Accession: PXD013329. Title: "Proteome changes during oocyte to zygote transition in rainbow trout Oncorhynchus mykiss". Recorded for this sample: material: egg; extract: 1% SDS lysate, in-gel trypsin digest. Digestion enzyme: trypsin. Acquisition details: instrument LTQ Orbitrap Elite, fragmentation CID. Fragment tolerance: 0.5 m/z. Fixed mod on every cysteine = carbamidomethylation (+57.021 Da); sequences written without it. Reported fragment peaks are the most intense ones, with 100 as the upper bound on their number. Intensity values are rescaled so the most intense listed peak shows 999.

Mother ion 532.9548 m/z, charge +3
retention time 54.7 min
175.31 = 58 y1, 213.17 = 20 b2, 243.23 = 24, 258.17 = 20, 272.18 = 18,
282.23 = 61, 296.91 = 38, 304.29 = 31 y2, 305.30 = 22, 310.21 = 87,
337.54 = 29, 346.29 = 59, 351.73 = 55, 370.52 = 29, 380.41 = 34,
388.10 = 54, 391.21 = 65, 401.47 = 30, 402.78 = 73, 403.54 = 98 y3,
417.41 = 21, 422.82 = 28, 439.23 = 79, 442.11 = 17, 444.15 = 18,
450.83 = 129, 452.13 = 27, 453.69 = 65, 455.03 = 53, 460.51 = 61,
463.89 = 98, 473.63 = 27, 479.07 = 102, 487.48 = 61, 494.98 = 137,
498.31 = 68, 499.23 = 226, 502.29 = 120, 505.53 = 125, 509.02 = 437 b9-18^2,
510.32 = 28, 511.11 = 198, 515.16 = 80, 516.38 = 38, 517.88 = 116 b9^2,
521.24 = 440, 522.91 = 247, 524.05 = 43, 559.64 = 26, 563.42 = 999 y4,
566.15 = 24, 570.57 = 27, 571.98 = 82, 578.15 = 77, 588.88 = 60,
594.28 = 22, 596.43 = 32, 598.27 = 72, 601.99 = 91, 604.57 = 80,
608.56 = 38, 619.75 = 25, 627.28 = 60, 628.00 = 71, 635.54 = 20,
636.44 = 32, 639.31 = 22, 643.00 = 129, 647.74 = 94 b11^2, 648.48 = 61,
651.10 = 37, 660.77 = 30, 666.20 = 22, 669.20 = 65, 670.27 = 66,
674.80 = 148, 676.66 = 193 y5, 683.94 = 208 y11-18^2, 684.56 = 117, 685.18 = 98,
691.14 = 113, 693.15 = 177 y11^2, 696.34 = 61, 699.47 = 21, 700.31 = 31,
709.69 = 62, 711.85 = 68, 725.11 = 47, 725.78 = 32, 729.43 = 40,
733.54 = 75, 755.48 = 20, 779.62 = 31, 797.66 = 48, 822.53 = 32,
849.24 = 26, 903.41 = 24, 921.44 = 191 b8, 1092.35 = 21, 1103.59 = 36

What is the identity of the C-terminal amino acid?
That is arginine (R).

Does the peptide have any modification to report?
The answer is no.

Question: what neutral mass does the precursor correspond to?
Mass (neutral) 1595.843 Da, computed as (m/z − 1.00728) × 3.

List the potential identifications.
IVVHLEETICVER (95%)